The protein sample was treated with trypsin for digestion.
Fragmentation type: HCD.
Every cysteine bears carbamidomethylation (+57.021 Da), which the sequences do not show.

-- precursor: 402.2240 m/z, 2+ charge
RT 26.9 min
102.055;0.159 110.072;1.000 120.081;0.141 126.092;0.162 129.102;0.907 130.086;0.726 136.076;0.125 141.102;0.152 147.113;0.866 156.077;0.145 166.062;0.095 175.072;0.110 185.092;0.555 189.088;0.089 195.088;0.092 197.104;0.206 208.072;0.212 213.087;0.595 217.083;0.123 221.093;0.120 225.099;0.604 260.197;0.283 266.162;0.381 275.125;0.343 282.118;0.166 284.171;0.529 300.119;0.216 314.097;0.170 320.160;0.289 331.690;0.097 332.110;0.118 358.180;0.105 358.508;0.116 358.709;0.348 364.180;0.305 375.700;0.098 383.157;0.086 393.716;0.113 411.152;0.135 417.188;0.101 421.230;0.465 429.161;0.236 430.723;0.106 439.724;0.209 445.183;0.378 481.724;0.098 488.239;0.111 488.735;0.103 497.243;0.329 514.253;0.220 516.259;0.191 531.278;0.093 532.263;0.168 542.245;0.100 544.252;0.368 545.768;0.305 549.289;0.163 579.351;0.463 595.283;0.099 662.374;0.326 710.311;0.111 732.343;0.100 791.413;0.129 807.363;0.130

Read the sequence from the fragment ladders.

The precursor m/z of 402.2240 at charge 2+ translates to a neutral mass of 802.433 Da.

y series, C-terminal end first, starting from the mass of water plus a proton (19.018):
y1 147.113: +128.095 = K
y2 260.197: +113.084 = L/I
y(n) 579.351: +319.154 = possibly R + Y (order not shown)
MH+ minus the last y ion: 224.09 = possibly H + S (order not shown)

b series, N-terminal end first, starting from the mass of a proton (1.007):
b2 225.099: +224.092 = possibly H + S (order not shown)
b3 282.118: +57.019 = G
b4 445.183: +163.065 = Y
b5 544.252: +99.069 = V
Whole peptide (MH+, less water) minus the last b ion: 241.18 = possibly K + L/I (order not shown)

Combined: <gap 224.092>GYVLK. These steps give only the mass of each gap. L is written for L/I.

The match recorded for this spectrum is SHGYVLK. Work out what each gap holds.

SH weighs 224.091, for the gap of 224.092.
The whole peptide comes to 802.434 Da, against 802.433 measured.

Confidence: 99%
Ion assignments:
110.072 → imm(H)
129.102 → y1-H2O
147.113 → y1
130.086 → y1-NH3
225.099 → b2
579.351 → y5
445.183 → b4
544.252 → b5
358.709 → y6++
320.160 → int GYV
260.197 → y2
197.104 → a2
516.259 → a5
282.118 → b3
136.076 → imm(Y)
417.188 → a4
Probably mixed in: IPDSELQHHK, charge 3, m/z 401.88; its peaks: y2 284.171, y3 421.230, b5 542.245, y4 549.289, y5 662.374, y6 791.413